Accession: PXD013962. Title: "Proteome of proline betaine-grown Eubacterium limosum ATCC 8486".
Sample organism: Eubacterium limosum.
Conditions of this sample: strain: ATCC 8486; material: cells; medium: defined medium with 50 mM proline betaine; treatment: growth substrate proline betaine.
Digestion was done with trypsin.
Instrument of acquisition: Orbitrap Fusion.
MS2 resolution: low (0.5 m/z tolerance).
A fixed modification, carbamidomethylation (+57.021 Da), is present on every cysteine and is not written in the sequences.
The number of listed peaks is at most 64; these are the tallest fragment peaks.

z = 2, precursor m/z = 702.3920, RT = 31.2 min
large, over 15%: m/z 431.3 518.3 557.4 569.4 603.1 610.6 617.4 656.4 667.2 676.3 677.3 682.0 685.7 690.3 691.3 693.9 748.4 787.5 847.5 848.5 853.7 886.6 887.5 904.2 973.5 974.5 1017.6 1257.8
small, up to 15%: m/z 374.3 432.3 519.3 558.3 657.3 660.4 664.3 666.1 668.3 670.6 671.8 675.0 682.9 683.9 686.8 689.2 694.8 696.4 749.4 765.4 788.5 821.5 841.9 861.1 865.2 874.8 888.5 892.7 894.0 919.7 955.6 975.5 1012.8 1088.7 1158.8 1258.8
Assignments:
y3	374.3
y4	431.3
y5	518.3
y6	617.4
y7	748.4
y8	847.5
y10	1017.6
y11	1088.7
y12++	610.6
y13++	667.2
b6	557.4
b7	656.4
b8	787.5
b9	886.6
b10	973.5
b12	1158.8
b13	1257.8
b10-H2O	955.6
y4 M+1	432.3
y5 M+1	519.3
b6 M+1	558.3
b7 M+1	657.3
y7 M+1	749.4
b8 M+1	788.5
y8 M+1	848.5
b9 M+1	887.5
b10 M+1	974.5
b13 M+1	1258.8
Plausible peptides:
1) AIMAGLVMVSGQVK (secure, 99%)
PTMs: none; Calculated monoisotopic mass: 1402.7676 Da; Bonds covered: 12 of 13; Measured neutral mass: 1402.769 Da